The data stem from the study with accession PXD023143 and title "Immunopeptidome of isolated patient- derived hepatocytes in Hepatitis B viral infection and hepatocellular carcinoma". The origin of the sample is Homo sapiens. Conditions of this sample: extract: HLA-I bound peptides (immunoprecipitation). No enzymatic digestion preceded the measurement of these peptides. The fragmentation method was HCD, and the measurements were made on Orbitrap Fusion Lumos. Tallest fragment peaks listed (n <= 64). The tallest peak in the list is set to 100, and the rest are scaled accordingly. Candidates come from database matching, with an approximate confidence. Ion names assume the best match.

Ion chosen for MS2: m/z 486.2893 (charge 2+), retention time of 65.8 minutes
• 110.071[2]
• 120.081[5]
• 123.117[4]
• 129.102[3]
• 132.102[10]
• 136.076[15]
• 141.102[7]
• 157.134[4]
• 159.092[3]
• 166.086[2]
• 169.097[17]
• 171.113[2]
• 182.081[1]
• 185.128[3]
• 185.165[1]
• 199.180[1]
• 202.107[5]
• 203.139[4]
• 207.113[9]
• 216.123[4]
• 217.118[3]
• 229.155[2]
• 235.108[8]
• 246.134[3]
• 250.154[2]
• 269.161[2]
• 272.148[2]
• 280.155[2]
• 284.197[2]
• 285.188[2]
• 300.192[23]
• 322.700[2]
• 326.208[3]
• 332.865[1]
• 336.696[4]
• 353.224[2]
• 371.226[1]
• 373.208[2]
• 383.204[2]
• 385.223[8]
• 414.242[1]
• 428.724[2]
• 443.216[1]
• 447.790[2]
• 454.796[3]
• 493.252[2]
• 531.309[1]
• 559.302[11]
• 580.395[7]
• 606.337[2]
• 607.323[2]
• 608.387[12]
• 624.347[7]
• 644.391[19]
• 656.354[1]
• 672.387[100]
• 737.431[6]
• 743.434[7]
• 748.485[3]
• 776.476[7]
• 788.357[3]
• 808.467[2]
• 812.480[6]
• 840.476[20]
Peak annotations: y1 132.102; int. PA-CO 141.102; int. PA 169.097; y2-H2O 185.128; y2 203.139; b5++ 280.155; y3 300.192; b6++ 336.696; b7++ 385.223; a5 531.309; b5 559.302; a6 644.391; b6 672.387; a8 812.480; b8 840.476
Likeliest peptide: MGTRLLPAL
Probability: 45%
Competing matches: M[Oxidation]LRAALPAL - 35%
Another sequence also explains some of the peaks.